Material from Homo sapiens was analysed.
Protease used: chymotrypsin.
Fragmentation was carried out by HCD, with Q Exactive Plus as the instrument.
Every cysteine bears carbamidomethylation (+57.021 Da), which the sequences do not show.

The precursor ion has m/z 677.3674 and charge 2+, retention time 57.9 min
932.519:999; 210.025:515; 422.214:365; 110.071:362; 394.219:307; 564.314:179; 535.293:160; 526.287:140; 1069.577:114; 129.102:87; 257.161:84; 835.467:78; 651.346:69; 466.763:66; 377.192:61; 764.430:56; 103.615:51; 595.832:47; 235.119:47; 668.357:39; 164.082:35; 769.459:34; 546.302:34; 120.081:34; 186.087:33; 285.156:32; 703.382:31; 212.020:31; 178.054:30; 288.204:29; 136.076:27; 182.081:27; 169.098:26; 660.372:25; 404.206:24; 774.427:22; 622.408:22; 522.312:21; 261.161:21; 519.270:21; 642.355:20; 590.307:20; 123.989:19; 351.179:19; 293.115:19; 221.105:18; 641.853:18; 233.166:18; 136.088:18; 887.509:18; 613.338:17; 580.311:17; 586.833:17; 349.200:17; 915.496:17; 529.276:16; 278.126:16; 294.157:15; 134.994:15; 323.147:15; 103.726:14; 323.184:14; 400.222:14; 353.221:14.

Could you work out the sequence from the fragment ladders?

The precursor m/z of 677.3674 at charge 2+ translates to a neutral mass of 1352.720 Da.

y series from the C-terminal end, starting value H2O + H+ (19.018):
y1 182.081: +163.063 = Y
y? 580.311: +398.230 = a gap (residues unknown)
y? 651.346: +71.035 = A
y? 764.430: +113.084 = L/I
y? 835.467: +71.037 = A
y? 932.519: +97.052 = P
y? 1069.577: +137.058 = H
From the end of the y ladder to the whole peptide (MH+): 284.15 = a gap that could be Q + R

Take a proton (1.007) as the start and read the b series from the N-terminus:
b? 186.087: +185.080 = a gap that could be A + N, or G + Q
b? 285.156: +99.069 = V
b? 422.214: +137.058 = H
b? 519.270: +97.056 = P
b? 590.307: +71.037 = A
b? 703.382: +113.075 = L/I
b? 774.427: +71.045 = A
b? 887.509: +113.082 = L/I
How far from the last b ion to MH+ minus water? 448.21 = a gap (residues unknown)

Between the cleavages of b 887.509 and y 182.081, by the precursor mass: 285.14 = a gap that could be E + R, or V + W

So far the sequence reads <185.080>VHPALAL<285.14>Y, with masses in place of the unread parts. L is written for L/I.

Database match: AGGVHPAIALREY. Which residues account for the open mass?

The gap of 185.080 is AGG, calculated 185.080.
The gap of 285.14 is RE, calculated 285.144.
Total: 1352.720 Da calculated, 1352.720 Da from the precursor.

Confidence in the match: 99%
Fragment ions: 110.07 is Imm-H; 136.08 is Imm-Y; 169.10 is internal PA; 182.08 is y1; 186.09 is b3; 235.12 is internal HP; 257.16 is a4; 285.16 is b4; 293.12 is y2-H2O; 294.16 is internal GVH; 351.18 is internal GGVH; 394.22 is a5; 404.21 is b5-H2O; 422.21 is b5; 466.76 is y8^2; 519.27 is b6; 522.31 is b11^2; 526.29 is y9-H2O^2; 535.29 is y9^2; 580.31 is y4; 586.83 is b12^2; 590.31 is b7; 613.34 is y11^2; 622.41 is internal PAIALR; 641.85 is y12^2; 642.36 is y12^2 iso1; 651.35 is y5; 668.36 is prec-H2O^2; 703.38 is b8; 764.43 is y6; 774.43 is b9; 835.47 is y7; 887.51 is b10; 915.50 is y8-NH3; 932.52 is y8; 1069.58 is y9